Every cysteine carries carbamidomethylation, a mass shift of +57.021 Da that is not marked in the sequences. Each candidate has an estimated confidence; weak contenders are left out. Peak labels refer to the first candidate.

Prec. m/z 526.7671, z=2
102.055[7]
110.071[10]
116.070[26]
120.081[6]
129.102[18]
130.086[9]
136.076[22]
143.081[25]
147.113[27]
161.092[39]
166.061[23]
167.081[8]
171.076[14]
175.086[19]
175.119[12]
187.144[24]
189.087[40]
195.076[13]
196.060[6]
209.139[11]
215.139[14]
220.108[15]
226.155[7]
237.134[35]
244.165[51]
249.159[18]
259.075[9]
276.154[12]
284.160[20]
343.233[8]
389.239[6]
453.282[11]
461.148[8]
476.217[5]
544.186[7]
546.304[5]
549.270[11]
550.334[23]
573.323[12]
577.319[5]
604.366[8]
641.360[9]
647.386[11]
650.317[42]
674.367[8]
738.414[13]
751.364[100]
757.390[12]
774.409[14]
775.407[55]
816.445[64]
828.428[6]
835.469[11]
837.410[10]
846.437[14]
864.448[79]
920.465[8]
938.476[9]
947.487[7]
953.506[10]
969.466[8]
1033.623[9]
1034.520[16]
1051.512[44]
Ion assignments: y6 (751.364), y7 (864.448), y5 (650.317), b2 (189.087), a2 (161.092), y1 (147.113), b3-H2O (284.160), y1-H2O (129.102), y7-H2O (846.437), b2-H2O (171.076), y2 (276.154), y4 (549.270), y1-NH3 (130.086), immonium E (102.055), y8-H2O (947.487), y3 (389.239), int LTTC (476.217)
Interpretation: STLTTCIEK [near certain, 99%]
Molecular formula: C43H77N11O17S; Mass error: -2.2 ppm; Bonds covered: 7 of 8; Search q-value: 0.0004; Residues whose order the peaks leave open: S1-T2

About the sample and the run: The sample was prepared from Nicotiana benthamiana. Sample details: material: leaf nuclear fractions and isolated Cajal bodies; extract: fluorescence-activated sorted nuclei and particles, crosslink reversed; method: label-free, Orbitrap Exploris 480, top20 HCD; pooled peak list. The proteins underwent trypsin digestion. These are deconvoluted peaks, so an ion of higher charge, the precursor included, can appear at its 1+ m/z.